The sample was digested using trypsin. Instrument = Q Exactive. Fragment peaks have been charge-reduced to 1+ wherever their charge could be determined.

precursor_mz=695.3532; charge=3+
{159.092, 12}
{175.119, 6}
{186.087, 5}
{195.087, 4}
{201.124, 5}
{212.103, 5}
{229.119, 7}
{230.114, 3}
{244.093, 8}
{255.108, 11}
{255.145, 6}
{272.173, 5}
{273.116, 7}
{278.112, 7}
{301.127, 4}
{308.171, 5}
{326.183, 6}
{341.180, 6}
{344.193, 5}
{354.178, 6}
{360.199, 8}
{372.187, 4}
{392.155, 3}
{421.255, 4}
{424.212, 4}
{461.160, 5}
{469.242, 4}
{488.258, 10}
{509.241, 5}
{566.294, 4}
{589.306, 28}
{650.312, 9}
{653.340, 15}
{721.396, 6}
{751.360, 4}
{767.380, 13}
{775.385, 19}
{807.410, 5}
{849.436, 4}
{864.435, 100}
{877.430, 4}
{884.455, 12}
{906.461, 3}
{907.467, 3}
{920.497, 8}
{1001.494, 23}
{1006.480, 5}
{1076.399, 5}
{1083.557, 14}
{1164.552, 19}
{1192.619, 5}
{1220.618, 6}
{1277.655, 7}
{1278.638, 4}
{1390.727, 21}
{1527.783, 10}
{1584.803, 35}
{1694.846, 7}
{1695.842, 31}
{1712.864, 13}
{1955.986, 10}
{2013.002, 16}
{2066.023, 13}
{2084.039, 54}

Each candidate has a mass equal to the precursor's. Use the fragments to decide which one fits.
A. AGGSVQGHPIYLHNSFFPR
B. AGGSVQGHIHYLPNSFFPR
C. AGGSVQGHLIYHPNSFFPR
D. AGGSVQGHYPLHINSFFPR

AGGSVQGHLIYHPNSFFPR (C).

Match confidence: 99%
Assigned peaks: 864.435 is y7 | 2084.039 is p | 1584.803 is y13 | 1695.842 is y14-NH3 | 1001.494 is y8 | 1390.727 is y11 | 1164.552 is y9 | 2013.002 is y18 | 653.340 is y5 | 1083.557 is b11 | 1712.864 is y14 | 767.380 is y6 | 255.108 is b4-H2O | 1527.783 is y12 | 1955.986 is y17 | 920.497 is b10 | 273.116 is b4 | 1277.655 is y10 | 1694.846 is y14-H2O | 175.119 is y1 | 255.145 is y2-NH3 | 1220.618 is b12 | 354.178 is b5-H2O | 308.171 is int. GHL | 186.087 is b3 | 1192.619 is a12 | 272.173 is y2 | 344.193 is a5 | 807.410 is b9 | 212.103 is int. PN | 424.212 is y7-NH3++ | 372.187 is b5 | 195.087 is int. GH | 751.360 is b15-NH3++ | 301.127 is int. YH | 421.255 is int. GHLI | 906.461 is y15++